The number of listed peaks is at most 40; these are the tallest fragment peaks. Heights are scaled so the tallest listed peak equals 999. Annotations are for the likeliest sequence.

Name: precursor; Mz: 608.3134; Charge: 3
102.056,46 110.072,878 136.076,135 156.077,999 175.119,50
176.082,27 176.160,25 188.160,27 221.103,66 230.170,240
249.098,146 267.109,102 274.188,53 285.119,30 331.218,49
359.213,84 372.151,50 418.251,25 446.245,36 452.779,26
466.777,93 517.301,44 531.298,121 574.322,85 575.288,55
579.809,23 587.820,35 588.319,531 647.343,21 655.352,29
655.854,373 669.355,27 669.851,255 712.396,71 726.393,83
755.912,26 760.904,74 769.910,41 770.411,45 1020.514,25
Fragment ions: 156.077 y1, 285.119 y2, 372.151 y3, 359.213 b1, 446.245 b2, 575.288 b3, 466.777 b4++, 531.298 b5++, 588.319 b6++, 669.851 b7++, 726.393 b8++, 769.910 b9++, 267.109 y2-H2O, 579.809 b6-NH3++, 760.904 b9-H2O++, 331.218 a1, 418.251 a2, 102.056 E immonium, 110.072 H immonium, 136.076 Y immonium, 230.170 tag ion, 770.411 b9++ 13C
ID: (+229.16)-ESEK(+229.16)ENYLSEH - 0.99
Modified residues: a TMT 6/10/11-plex tag on the N-terminus and a TMT 6/10/11-plex tag on K4; Precursor error: +1.8 ppm; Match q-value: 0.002; Protein: Troponin I, fast skeletal muscle (Tnni2, P13412); Residues: 38-48

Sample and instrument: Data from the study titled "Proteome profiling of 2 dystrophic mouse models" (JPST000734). The sample material stems from Mus musculus. Recorded for this sample: strain: C57BL/6 background; material: tibialis anterior muscle; health: mixed: healthy and Duchenne muscular dystrophy models; time: 16 weeks of age; multiplexed genotypes: wild type, mdx, mdx52 (3 mice each); fraction: IEF fraction 47. The sample was digested using trypsin. Which instrument and fragmentation? Q Exactive and HCD.